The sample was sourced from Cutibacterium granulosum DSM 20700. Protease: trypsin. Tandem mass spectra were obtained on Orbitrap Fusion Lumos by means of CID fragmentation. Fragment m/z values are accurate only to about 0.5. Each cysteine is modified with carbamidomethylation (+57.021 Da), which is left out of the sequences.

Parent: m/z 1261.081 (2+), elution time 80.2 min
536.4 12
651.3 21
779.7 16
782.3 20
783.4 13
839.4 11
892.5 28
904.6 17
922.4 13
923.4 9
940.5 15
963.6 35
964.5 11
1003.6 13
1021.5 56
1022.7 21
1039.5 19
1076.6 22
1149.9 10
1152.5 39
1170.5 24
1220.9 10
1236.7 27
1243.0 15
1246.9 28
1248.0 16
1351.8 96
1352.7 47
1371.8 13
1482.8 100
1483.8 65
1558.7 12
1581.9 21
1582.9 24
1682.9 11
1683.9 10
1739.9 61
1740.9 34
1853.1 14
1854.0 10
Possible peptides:
  ADYMGMLGTVMN(+0.98)CLALQDFLEK: 0.99
Modifications: deamidation on N12
Formula: C109H173N25O35S4
Backbone bonds with an ion: 12 of 21
Protein's organism: Cutibacterium granulosum
Measured neutral mass: 2520.147 Da
Order taken from the database: A1-M6, Q17-D18, F19-K22
Marked peaks: 1482.8 = y12; 1351.8 = y11; 1483.8 = y12 13C; 1739.9 = y15; 1352.7 = y11 13C; 1152.5 = b11-H2O; 963.6 = y8; 1740.9 = y15 13C; 892.5 = y7; 1236.7 = y10; 1170.5 = b11; 1582.9 = y13 13C; 1076.6 = y9; 1581.9 = y13; 651.3 = b6-H2O; 782.3 = b7; 1039.5 = b10; 779.7 = y6; 940.5 = b9; 1853.1 = y16; 922.4 = b9-H2O; 1558.7 = b14; 536.4 = y4; 964.5 = y8 13C; 839.4 = b8; 1682.9 = y14; 1683.9 = y14 13C; 1854.0 = y16 13C; 923.4 = b9-H2O 13C